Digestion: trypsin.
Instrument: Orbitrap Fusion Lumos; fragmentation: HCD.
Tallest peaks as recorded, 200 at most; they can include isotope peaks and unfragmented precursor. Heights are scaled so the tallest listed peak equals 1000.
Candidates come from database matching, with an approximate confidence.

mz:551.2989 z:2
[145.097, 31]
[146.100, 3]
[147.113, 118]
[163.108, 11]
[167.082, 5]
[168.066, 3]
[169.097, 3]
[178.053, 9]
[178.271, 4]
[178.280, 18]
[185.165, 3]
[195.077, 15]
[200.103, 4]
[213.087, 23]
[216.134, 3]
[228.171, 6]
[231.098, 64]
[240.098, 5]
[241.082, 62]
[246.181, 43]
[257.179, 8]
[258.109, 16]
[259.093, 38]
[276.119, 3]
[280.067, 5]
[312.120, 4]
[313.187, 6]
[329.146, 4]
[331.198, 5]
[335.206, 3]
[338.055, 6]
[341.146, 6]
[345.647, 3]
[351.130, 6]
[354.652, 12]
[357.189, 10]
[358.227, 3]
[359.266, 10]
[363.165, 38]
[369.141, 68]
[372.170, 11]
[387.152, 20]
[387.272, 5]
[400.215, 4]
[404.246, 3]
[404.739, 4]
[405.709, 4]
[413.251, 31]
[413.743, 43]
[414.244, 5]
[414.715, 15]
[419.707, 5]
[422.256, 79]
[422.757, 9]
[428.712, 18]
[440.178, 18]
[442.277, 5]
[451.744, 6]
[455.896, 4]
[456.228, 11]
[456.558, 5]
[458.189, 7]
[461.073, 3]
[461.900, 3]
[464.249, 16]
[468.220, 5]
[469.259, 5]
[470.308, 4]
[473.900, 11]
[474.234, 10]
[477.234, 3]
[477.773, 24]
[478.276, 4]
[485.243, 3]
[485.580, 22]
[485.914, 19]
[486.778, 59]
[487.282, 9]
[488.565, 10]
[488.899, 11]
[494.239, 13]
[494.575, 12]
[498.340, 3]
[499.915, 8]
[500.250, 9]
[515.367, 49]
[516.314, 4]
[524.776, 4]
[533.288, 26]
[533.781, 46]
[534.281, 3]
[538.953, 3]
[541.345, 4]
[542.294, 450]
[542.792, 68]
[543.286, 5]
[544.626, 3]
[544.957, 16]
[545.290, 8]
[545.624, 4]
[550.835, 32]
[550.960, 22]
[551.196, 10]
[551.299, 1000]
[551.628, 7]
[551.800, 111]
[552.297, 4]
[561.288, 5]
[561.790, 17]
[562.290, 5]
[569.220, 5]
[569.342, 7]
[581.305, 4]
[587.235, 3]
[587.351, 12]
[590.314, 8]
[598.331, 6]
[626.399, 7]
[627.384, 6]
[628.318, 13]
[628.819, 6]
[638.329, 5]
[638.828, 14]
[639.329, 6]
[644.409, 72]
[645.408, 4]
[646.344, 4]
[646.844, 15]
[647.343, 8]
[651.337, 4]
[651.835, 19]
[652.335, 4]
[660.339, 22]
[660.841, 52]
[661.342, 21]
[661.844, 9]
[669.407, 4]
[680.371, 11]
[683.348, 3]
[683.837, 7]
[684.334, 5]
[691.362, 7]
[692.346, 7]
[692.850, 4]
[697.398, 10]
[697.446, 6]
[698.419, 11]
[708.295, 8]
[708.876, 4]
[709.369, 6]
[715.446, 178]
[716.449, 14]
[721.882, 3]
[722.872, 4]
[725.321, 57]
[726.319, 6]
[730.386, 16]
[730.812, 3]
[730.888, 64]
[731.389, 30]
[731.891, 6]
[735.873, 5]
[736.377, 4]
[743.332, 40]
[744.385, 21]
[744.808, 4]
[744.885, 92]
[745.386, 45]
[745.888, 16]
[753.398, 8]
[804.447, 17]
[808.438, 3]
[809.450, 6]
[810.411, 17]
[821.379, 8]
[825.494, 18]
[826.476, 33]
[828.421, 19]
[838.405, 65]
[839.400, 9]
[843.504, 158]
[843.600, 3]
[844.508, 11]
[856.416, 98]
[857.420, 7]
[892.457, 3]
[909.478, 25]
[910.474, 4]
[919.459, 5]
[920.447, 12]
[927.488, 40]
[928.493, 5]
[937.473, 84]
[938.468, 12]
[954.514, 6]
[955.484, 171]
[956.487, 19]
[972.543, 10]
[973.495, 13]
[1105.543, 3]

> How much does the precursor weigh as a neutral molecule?
M = (m/z − 1.00728) × 2 = 1100.583 Da.

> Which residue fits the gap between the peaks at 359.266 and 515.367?
The peaks are 156.101 apart, matching arginine (R) with residue mass 156.101.

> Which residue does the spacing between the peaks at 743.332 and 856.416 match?
Between the peaks lies a gap of 113.084, matching leucine or isoleucine (L/I), for which the residue mass is 113.084.

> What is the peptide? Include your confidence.
EEQAERLVK (confidence 99%)

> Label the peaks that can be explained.
147.11 [y1], 200.10 [int QA], 228.17 [y2-H2O], 231.10 [a2], 240.10 [int EQ-H2O], 241.08 [b2-H2O], 246.18 [y2], 258.11 [int EQ], 259.09 [b2], 329.15 [int EQA], 357.19 [int AER], 358.23 [y6(2+)], 359.27 [y3], 363.17 [b6-H2O(2+)], 369.14 [b3-H2O], 372.17 [b6(2+)], 387.15 [b3], 413.25 [y7-H2O(2+)], 413.74 [y7-NH3(2+)], 414.24 [y7-NH3(2+) iso1], 419.71 [b7-H2O(2+)], 422.26 [y7(2+)], 422.76 [y7(2+) iso1], 428.71 [b7(2+)], 440.18 [b4-H2O], 458.19 [b4], 477.77 [y8-H2O(2+)], 478.28 [y8-H2O(2+) iso1], 485.24 [int QAER], 486.78 [y8(2+)], 487.28 [y8(2+) iso1], 498.34 [y4-NH3], 515.37 [y4], 542.29 [p-H2O(2+)], 542.79 [p-H2O(2+) iso1], 551.30 [p(2+)], 551.80 [p(2+) iso1], 552.30 [p(2+) iso2], 569.22 [b5-H2O], 587.24 [b5], 626.40 [y5-H2O], 627.38 [y5-NH3], 644.41 [y5], 645.41 [y5 iso1], 698.42 [y6-NH3], 715.45 [y6], 716.45 [y6 iso1], 725.32 [b6-H2O], 726.32 [b6-H2O iso1], 743.33 [b6], 825.49 [y7-H2O], 826.48 [y7-NH3], 828.42 [a7], 838.41 [b7-H2O], 843.50 [y7], 844.51 [y7 iso1], 856.42 [b7], 857.42 [b7 iso1], 927.49 [a8], 928.49 [a8 iso1], 937.47 [b8-H2O], 938.47 [b8-H2O iso1], 955.48 [b8], 956.49 [b8 iso1], 972.54 [y8]

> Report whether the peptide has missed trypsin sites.
Yes; the enzyme missed 1, after R6.

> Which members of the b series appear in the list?
b2, b3, b4, b5, b6, b7 and b8.